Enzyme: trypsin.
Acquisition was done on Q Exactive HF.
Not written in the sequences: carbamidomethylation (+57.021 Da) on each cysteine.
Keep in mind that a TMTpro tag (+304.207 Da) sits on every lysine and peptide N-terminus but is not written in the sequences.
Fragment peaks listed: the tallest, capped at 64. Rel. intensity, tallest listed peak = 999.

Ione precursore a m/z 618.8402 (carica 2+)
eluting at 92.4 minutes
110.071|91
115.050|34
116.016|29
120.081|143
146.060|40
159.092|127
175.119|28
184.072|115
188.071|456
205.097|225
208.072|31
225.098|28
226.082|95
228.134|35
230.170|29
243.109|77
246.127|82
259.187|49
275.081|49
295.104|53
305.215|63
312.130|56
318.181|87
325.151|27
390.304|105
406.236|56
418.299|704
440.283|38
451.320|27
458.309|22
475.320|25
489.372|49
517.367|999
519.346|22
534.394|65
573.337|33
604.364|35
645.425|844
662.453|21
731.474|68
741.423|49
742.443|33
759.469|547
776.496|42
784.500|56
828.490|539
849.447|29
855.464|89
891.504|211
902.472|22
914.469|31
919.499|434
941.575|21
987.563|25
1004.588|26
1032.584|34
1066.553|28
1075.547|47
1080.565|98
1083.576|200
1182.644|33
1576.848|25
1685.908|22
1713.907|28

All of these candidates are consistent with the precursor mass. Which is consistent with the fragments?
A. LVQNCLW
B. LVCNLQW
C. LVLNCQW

The answer is A. Per candidate, the matched b and y ions number 8 for A, 4 for B and 4 for C.

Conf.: confident
Matched peaks: y1 205.097 | y2 318.181 | b1 418.299 | b2 517.367 | b3 645.425 | b4 759.469 | b5 919.499 | b6 1032.584 | b4-NH3 742.443 | b5-NH3 902.472 | a1 390.304 | a2 489.372 | a4 731.474 | a5 891.504 | a6 1004.588 | internal-VQ 228.134 | internal-QN 243.109 | internal-NC 275.081 | imm(W) 159.092 | cleaved tag 305.215